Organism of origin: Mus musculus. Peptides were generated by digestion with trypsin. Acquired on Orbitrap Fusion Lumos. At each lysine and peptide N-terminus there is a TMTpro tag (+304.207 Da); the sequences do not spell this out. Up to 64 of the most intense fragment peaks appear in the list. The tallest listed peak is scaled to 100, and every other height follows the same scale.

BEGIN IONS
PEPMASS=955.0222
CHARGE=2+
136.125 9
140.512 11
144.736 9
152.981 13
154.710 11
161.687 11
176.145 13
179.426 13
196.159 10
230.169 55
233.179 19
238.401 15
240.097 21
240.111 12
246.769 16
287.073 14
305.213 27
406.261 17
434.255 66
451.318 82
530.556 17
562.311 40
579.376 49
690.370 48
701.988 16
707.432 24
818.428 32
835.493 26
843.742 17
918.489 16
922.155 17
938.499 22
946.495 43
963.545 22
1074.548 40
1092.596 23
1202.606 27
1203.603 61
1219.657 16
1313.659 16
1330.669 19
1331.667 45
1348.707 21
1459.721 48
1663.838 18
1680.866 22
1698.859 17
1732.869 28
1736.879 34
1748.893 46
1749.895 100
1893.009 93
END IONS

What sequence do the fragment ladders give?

The neutral mass of the precursor (m/z 955.0222, 2+) is 1908.030 Da.

y ions, from the C-terminus, starting at water plus a proton (19.018):
y1 451.318: +432.300 = K(+304.21)
y2 579.376: +128.058 = Q
y3 707.432: +128.056 = Q
y4 835.493: +128.061 = Q
y5 963.545: +128.052 = Q
y7 1219.657: +256.112 = a gap consistent with Q + Q
Spacing between the final y ion and MH+: 689.38 = a gap, left open

We read the b series from the N-terminus, starting from a proton (1.007):
b1 434.255: +433.248 = E with the terminal +304.21
b2 562.311: +128.056 = Q
b3 690.370: +128.059 = Q
b4 818.428: +128.058 = Q
b5 946.495: +128.067 = Q
b6 1074.548: +128.053 = Q
b7 1202.606: +128.058 = Q
b8 1330.669: +128.063 = Q
Remaining mass between the last b ion and MH+ - H2O: 560.36 = perhaps K(+304.21) + Q (order unknown)

Matched peptide: EQQQQQQQQK. Calculated mass: 1908.031 Da.

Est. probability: 99%
Peak assignments: 305.213 = cleaved tag, 406.261 = a1, 434.255 = b1, 451.318 = y1, 562.311 = b2, 579.376 = y2, 690.370 = b3, 707.432 = y3, 818.428 = b4, 835.493 = y4, 918.489 = a5, 946.495 = b5, 963.545 = y5, 1074.548 = b6, 1202.606 = b7, 1219.657 = y7, 1330.669 = b8